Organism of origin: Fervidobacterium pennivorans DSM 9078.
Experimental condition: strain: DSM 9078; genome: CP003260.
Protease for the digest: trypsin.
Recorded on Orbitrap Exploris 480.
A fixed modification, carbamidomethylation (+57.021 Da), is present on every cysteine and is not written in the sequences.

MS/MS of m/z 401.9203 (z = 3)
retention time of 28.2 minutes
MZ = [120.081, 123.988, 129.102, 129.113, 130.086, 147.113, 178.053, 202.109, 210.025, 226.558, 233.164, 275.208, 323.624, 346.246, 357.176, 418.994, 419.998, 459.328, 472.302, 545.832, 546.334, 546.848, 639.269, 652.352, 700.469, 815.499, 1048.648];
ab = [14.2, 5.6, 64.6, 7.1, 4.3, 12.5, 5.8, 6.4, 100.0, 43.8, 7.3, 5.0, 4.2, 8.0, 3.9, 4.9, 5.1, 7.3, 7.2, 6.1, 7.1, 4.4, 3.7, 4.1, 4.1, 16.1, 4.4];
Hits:
  IFKDLQLAKK, 99%
Chemical formula: C57H98N14O14; Calculated monoisotopic mass: 1202.7387 Da; Error: +0.3 ppm; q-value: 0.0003; Protein: ABC-type dipeptide transport system, periplasmic component (Ferpe_0409, H9UAK6); Protein positions: 595-604; Protein's organism: Fervidobacterium pennivorans; Residues the ladder does not order: L5-Q6
Marked peaks: y(1) 147.11 | y(2) 275.21 | y(3) 346.25 | y(4) 459.33 | y(6) 700.47 | y(7) 815.50 | y(8)++ 472.30 | y(9)++ 545.83 | y(1)-H2O 129.10 | y(1)-NH3 130.09 | a(2) 233.16 | int. DLQ 357.18 | immonium F 120.08 | y(9)++ 13C 546.33